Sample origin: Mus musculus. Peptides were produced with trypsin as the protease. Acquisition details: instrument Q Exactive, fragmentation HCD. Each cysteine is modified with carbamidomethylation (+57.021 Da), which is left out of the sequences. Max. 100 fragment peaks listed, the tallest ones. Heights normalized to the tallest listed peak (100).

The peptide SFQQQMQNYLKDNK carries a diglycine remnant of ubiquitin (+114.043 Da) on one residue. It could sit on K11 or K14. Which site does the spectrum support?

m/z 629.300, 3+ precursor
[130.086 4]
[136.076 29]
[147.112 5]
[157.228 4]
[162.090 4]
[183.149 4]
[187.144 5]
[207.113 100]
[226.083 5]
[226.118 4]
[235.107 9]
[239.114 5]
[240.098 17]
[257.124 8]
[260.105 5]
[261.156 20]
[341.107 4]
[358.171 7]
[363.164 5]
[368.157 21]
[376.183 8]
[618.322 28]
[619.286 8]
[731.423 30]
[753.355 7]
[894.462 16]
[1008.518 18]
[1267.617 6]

With the modification on K11 there is a fit to y1 at 147.112 and y3 at 376.183; with it on K14 there is not. Answer: K11 (SFQQQMQNYLK(+114.04)DNK).

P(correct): 0.99
Labelled peaks:
* 147.112 = y1
* 261.156 = y2
* 376.183 = y3
* 618.322 = y4
* 894.462 = y6
* 1008.518 = y7
* 1267.617 = y9
* 235.107 = b2
* 363.164 = b3
* 619.286 = b5
* 130.086 = y1-NH3
* 358.171 = y3-H2O
* 753.355 = y11-H2O²⁺
* 207.113 = a2
* 257.124 = int QQ
* 260.105 = int QM
* 136.076 = Imm-Y